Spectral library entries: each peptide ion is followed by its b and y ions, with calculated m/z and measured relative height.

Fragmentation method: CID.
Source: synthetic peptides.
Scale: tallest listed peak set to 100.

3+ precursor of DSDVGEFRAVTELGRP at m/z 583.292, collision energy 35
203.066 | 3 (b2+)
221.642 | 7 (y4++)
318.093 | 11 (b3+)
329.193 | 20 (y3+)
336.687 | 7 (y6++)
417.162 | 12 (b4+)
421.740 | 1 (y8++)
442.277 | 11 (y4+)
453.701 | 3 (b8++)
474.183 | 4 (b5+)
489.220 | 8 (b9++)
499.791 | 4 (y9++)
538.754 | 43 (b10++)
571.320 | 15 (y5+)
603.226 | 4 (b6+)
637.846 | 8 (y11++)
653.799 | 12 (b12++)
666.357 | 100 (y12++)
672.367 | 28 (y6+)
710.341 | 32 (b13++)
715.891 | 22 (y13++)
738.852 | 4 (b14++)
750.294 | 3 (b7+)
771.436 | 3 (y7+)
773.405 | 27 (y14++)
816.921 | 46 (y15++)
842.473 | 4 (y8+)
977.432 | 3 (b9+)
1076.501 | 3 (b10+)

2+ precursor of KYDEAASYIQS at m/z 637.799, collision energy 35
234.108 | 12 (y2+)
347.193 | 8 (y3+)
407.193 | 2 (b3+)
464.706 | 6 (b8++)
510.256 | 15 (y4+)
521.248 | 36 (b9++)
536.235 | 6 (b4+)
585.277 | 100 (b10++)
597.288 | 28 (y5+)
607.272 | 11 (b5+)
668.325 | 7 (y6+)
678.309 | 46 (b6+)
739.362 | 5 (y7+)
765.341 | 25 (b7+)
868.405 | 2 (y8+)
928.405 | 40 (b8+)
1041.489 | 61 (b9+)
1146.495 | 1 (y10+)
1169.547 | 2 (b10+)

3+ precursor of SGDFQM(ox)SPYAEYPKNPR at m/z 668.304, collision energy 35
260.088 | 16 (b3+)
272.172 | 4 (y2+)
306.185 | 3 (y5++)
386.215 | 4 (y3+)
387.716 | 9 (y6++)
407.156 | 10 (b4+)
452.238 | 1 (y7++)
487.756 | 6 (y8++)
514.310 | 3 (y4+)
535.215 | 13 (b5+)
569.288 | 10 (y9++)
611.362 | 20 (y5+)
617.814 | 33 (y10++)
661.330 | 16 (y11++)
682.250 | 9 (b6+)
734.848 | 100 (y12++)
769.282 | 4 (b7+)
774.426 | 9 (y6+)
798.877 | 94 (y13++)
872.412 | 35 (y14++)
903.468 | 4 (y7+)
929.925 | 10 (y15++)
974.505 | 3 (y8+)
1229.478 | 3 (b11+)